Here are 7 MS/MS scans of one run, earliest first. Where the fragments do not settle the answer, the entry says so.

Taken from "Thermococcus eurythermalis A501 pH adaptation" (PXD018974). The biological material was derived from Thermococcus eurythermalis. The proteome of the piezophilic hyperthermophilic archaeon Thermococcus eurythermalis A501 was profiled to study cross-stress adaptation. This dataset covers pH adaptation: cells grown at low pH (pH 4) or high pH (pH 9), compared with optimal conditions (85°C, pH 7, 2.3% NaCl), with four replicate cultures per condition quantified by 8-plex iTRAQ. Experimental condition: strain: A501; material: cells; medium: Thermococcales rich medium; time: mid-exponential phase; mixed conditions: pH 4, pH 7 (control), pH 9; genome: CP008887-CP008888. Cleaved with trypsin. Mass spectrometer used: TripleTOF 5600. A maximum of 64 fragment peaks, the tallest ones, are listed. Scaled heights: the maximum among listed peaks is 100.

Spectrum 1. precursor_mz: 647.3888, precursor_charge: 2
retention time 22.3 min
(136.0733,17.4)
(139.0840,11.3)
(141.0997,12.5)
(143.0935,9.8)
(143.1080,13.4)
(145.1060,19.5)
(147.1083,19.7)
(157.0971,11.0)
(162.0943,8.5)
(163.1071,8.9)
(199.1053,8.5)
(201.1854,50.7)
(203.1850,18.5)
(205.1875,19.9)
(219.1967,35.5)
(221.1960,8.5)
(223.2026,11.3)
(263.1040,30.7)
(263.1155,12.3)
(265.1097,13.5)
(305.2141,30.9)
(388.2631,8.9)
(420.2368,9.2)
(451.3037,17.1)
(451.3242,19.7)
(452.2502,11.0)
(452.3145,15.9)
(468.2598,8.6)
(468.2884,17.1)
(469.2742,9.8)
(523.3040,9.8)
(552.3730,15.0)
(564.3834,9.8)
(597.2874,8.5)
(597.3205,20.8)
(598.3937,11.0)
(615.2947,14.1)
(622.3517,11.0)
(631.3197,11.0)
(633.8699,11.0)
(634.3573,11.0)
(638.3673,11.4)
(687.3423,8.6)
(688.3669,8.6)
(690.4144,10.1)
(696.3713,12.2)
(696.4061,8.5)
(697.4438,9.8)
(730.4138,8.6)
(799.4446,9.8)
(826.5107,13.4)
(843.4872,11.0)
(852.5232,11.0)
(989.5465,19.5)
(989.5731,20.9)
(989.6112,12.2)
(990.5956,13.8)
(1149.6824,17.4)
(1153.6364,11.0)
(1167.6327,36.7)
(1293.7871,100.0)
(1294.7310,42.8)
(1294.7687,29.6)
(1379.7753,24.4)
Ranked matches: not identified

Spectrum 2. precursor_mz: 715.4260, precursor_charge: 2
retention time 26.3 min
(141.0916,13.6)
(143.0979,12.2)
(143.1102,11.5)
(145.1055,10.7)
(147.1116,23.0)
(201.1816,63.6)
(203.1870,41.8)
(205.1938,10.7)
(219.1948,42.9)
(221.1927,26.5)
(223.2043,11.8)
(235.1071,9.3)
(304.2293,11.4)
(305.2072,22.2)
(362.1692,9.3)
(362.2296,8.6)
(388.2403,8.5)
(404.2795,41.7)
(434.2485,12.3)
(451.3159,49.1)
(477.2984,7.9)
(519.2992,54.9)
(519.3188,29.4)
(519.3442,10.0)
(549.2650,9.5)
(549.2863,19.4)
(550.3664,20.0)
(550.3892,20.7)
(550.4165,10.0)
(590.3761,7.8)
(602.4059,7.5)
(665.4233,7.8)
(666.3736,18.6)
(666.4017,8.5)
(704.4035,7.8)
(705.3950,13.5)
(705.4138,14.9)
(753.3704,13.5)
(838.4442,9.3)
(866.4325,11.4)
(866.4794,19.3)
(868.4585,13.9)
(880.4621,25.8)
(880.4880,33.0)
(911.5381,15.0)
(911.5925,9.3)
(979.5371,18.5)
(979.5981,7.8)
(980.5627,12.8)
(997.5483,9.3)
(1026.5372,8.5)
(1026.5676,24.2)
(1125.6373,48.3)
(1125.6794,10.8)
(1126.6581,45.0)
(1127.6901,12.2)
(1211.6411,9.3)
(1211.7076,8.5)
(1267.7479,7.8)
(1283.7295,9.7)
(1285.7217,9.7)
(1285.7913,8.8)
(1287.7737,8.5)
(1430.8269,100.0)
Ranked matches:
1. [+304.2054]-VDFVDVK[+304.2054] (0.90)
Cleavages seen: 6 of 6
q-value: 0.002
Peak identities:
(141.0916,13.6) ?
(143.0979,12.2) ?
(143.1102,11.5) ?
(145.1055,10.7) ?
(147.1116,23.0) ?
(201.1816,63.6) ?
(203.1870,41.8) ?
(205.1938,10.7) ?
(219.1948,42.9) ?
(221.1927,26.5) ?
(223.2043,11.8) ?
(235.1071,9.3) ?
(304.2293,11.4) ?
(305.2072,22.2) tag ion
(362.1692,9.3) internal DFV
(362.2296,8.6) ?
(388.2403,8.5) ?
(404.2795,41.7) b(1)
(434.2485,12.3) ?
(451.3159,49.1) y(1)
(477.2984,7.9) ?
(519.2992,54.9) b(2)
(519.3188,29.4) ?
(519.3442,10.0) ?
(549.2650,9.5) ?
(549.2863,19.4) ?
(550.3664,20.0) ?
(550.3892,20.7) y(2)
(550.4165,10.0) ?
(590.3761,7.8) ?
(602.4059,7.5) ?
(665.4233,7.8) y(3)
(666.3736,18.6) b(3)
(666.4017,8.5) ?
(704.4035,7.8) ?
(705.3950,13.5) ?
(705.4138,14.9) ?
(753.3704,13.5) ?
(838.4442,9.3) ?
(866.4325,11.4) ?
(866.4794,19.3) ?
(868.4585,13.9) ?
(880.4621,25.8) b(5)
(880.4880,33.0) ?
(911.5381,15.0) y(5)
(911.5925,9.3) ?
(979.5371,18.5) b(6)
(979.5981,7.8) ?
(980.5627,12.8) ?
(997.5483,9.3) ?
(1026.5372,8.5) ?
(1026.5676,24.2) y(6)
(1125.6373,48.3) ?
(1125.6794,10.8) ?
(1126.6581,45.0) ?
(1127.6901,12.2) ?
(1211.6411,9.3) ?
(1211.7076,8.5) ?
(1267.7479,7.8) ?
(1283.7295,9.7) ?
(1285.7217,9.7) ?
(1285.7913,8.8) ?
(1287.7737,8.5) ?
(1430.8269,100.0) ?

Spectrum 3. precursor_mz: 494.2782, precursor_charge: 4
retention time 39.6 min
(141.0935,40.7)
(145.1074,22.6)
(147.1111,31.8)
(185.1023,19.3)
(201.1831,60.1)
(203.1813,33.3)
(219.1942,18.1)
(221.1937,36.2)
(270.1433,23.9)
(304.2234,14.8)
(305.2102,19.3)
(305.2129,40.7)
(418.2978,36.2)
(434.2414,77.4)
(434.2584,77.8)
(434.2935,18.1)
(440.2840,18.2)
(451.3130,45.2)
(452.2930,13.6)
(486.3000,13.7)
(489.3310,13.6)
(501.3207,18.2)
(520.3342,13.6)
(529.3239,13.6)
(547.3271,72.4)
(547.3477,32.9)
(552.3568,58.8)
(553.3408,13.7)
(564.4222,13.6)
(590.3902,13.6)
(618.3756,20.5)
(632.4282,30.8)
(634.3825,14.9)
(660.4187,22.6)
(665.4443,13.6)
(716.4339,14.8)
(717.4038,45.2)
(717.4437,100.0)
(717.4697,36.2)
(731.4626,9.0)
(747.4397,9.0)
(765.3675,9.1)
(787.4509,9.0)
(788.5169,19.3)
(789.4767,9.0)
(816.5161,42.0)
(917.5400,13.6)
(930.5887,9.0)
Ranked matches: no peptide assigned

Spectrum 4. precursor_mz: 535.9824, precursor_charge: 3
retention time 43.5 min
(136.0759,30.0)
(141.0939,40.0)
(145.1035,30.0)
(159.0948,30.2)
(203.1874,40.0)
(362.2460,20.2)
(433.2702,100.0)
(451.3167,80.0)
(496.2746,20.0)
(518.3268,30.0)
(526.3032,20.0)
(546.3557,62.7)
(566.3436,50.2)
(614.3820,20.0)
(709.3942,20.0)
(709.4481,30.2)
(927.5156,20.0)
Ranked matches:
1. [+304.2054]-QLYAFLDK[+304.2054] (0.98)
Cleavages seen: 5 of 7
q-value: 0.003
Peak identities:
(136.0759,30.0) immonium Y
(141.0939,40.0) ?
(145.1035,30.0) ?
(159.0948,30.2) ?
(203.1874,40.0) ?
(362.2460,20.2) ?
(433.2702,100.0) b(1)
(451.3167,80.0) y(1)
(496.2746,20.0) ?
(518.3268,30.0) ?
(526.3032,20.0) ?
(546.3557,62.7) b(2)
(566.3436,50.2) y(2)
(614.3820,20.0) ?
(709.3942,20.0) ?
(709.4481,30.2) ?
(927.5156,20.0) b(5)

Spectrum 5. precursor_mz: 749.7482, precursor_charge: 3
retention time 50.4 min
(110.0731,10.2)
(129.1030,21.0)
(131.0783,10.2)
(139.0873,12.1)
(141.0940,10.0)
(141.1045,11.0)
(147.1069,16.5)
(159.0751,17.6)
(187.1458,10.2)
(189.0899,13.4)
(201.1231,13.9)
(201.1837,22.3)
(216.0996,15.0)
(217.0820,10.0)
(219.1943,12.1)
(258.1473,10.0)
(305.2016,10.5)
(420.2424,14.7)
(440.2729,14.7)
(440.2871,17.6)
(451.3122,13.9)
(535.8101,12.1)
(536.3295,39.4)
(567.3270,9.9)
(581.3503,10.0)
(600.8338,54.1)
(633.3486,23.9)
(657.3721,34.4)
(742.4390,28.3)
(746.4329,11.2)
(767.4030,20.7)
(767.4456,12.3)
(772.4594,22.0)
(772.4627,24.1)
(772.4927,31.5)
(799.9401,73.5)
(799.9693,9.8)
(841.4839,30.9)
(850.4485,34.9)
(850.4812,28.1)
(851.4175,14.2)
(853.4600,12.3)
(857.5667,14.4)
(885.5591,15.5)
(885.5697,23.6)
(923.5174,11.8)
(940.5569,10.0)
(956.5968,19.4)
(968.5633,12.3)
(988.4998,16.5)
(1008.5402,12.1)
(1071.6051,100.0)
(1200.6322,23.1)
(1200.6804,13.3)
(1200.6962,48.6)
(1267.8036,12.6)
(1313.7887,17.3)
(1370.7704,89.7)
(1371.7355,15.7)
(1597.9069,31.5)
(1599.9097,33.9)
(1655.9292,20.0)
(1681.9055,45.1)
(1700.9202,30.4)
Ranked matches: no confident match

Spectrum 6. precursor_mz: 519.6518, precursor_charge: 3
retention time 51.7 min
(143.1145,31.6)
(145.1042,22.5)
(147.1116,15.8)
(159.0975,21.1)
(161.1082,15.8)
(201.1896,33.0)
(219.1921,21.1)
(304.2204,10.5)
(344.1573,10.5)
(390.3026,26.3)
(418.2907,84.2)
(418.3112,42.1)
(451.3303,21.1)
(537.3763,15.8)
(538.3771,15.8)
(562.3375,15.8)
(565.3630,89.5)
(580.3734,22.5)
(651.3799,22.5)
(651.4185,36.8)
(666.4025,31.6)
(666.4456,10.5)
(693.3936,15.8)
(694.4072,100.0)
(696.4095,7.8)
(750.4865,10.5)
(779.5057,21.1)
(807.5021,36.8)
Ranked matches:
1. [+304.2054]-LFELVAEK[+304.2054] (0.98)
Cleavages seen: 7 of 7
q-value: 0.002
Peak identities:
(143.1145,31.6) ?
(145.1042,22.5) ?
(147.1116,15.8) ?
(159.0975,21.1) ?
(161.1082,15.8) ?
(201.1896,33.0) ?
(219.1921,21.1) ?
(304.2204,10.5) ?
(344.1573,10.5) ?
(390.3026,26.3) a(1)
(418.2907,84.2) b(1)
(418.3112,42.1) ?
(451.3303,21.1) y(1)
(537.3763,15.8) a(2)
(538.3771,15.8) ?
(562.3375,15.8) y(2)-H2O
(565.3630,89.5) b(2)
(580.3734,22.5) y(2)
(651.3799,22.5) y(3)
(651.4185,36.8) ?
(666.4025,31.6) a(3)
(666.4456,10.5) ?
(693.3936,15.8) ?
(694.4072,100.0) b(3)
(696.4095,7.8) ?
(750.4865,10.5) y(4)
(779.5057,21.1) a(4)
(807.5021,36.8) b(4)

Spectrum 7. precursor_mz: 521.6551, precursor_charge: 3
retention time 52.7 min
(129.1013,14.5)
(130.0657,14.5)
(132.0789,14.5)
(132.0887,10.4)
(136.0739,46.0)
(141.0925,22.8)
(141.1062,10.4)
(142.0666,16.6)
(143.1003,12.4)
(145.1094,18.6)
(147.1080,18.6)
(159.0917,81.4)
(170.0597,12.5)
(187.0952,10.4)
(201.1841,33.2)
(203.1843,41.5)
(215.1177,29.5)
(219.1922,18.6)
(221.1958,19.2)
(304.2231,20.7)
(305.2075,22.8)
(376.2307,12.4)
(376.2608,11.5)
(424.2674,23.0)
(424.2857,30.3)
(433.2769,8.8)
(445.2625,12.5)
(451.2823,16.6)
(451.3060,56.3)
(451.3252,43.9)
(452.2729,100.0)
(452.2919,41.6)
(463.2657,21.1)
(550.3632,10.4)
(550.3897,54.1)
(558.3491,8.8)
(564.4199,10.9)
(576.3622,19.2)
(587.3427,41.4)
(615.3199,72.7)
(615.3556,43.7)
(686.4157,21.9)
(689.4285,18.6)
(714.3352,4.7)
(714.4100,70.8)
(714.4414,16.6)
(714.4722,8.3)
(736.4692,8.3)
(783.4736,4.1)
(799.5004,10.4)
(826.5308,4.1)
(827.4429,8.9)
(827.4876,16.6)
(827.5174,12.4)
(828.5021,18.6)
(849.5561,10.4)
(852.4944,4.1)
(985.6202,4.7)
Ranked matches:
1. [+304.2054]-FYVLWVK[+304.2054] (0.95)
Cleavages seen: 6 of 6
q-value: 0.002
Peak identities:
(129.1013,14.5) ?
(130.0657,14.5) ?
(132.0789,14.5) ?
(132.0887,10.4) ?
(136.0739,46.0) immonium Y
(141.0925,22.8) ?
(141.1062,10.4) ?
(142.0666,16.6) ?
(143.1003,12.4) ?
(145.1094,18.6) ?
(147.1080,18.6) ?
(159.0917,81.4) immonium W
(170.0597,12.5) ?
(187.0952,10.4) ?
(201.1841,33.2) ?
(203.1843,41.5) ?
(215.1177,29.5) ?
(219.1922,18.6) ?
(221.1958,19.2) ?
(304.2231,20.7) ?
(305.2075,22.8) ?
(376.2307,12.4) internal YVL
(376.2608,11.5) ?
(424.2674,23.0) ?
(424.2857,30.3) a(1)
(433.2769,8.8) ?
(445.2625,12.5) ?
(451.2823,16.6) ?
(451.3060,56.3) ?
(451.3252,43.9) y(1)
(452.2729,100.0) b(1)
(452.2919,41.6) ?
(463.2657,21.1) ?
(550.3632,10.4) ?
(550.3897,54.1) y(2)
(558.3491,8.8) ?
(564.4199,10.9) ?
(576.3622,19.2) ?
(587.3427,41.4) a(2)
(615.3199,72.7) ?
(615.3556,43.7) b(2)
(686.4157,21.9) a(3)
(689.4285,18.6) ?
(714.3352,4.7) ?
(714.4100,70.8) b(3)
(714.4414,16.6) ?
(714.4722,8.3) ?
(736.4692,8.3) y(3)
(783.4736,4.1) ?
(799.5004,10.4) a(4)
(826.5308,4.1) ?
(827.4429,8.9) ?
(827.4876,16.6) b(4)
(827.5174,12.4) ?
(828.5021,18.6) ?
(849.5561,10.4) y(4)
(852.4944,4.1) ?
(985.6202,4.7) ?